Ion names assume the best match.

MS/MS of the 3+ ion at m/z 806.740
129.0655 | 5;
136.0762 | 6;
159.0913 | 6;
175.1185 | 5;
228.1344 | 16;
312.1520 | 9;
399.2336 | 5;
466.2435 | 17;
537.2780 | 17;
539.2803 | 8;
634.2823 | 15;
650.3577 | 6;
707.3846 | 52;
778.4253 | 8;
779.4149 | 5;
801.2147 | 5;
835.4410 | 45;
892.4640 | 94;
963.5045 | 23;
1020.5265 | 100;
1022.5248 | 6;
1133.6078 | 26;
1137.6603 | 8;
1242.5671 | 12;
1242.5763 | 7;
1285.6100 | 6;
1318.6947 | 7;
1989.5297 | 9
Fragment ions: 175.12 is y1 +R | 466.24 is y4 +AYG | 537.28 is y5 +A | 650.36 is y6 +L | 707.38 is y7 +G | 778.43 is y8 +A | 835.44 is y9 +G | 892.46 is y10 +G | 963.50 is y11 +A | 1020.53 is y12 +G | 1133.61 is y13 +L | 1318.69 is y16 +GGA | 228.13 is b2 +VQ | 1285.61 is b12 | 1022.52 is y22-18^2 | 539.28 is b5-18 | 129.07 is int(GA) | 136.08 is imm(Y) | 159.09 is imm(W)
Interpretation: VQESIIDWEGGALGAGGAGLAAYGR - low, 50%; alternatively VQESILDWEGGALGAGGAGLAAYGR - low, 50%
I/L variants: identical fragment masses.

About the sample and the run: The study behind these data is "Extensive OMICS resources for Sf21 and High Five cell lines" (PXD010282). The study's record names Spodoptera frugiperda and Trichoplusia ni. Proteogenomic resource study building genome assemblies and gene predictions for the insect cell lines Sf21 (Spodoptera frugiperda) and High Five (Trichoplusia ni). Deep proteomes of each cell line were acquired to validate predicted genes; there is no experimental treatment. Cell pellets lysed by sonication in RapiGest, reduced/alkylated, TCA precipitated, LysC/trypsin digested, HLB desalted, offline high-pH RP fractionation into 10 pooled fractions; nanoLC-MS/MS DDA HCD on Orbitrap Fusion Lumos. The sample: strain: High Five; material: cells; extract: tryptic peptides, high pH reversed-phase prefractionated; method: MaxQuant Andromeda peak list, HCD FTMS. The digest was prepared with trypsin. Multiply charged fragments may be listed at their singly charged m/z, since the data were charge-deconvoluted.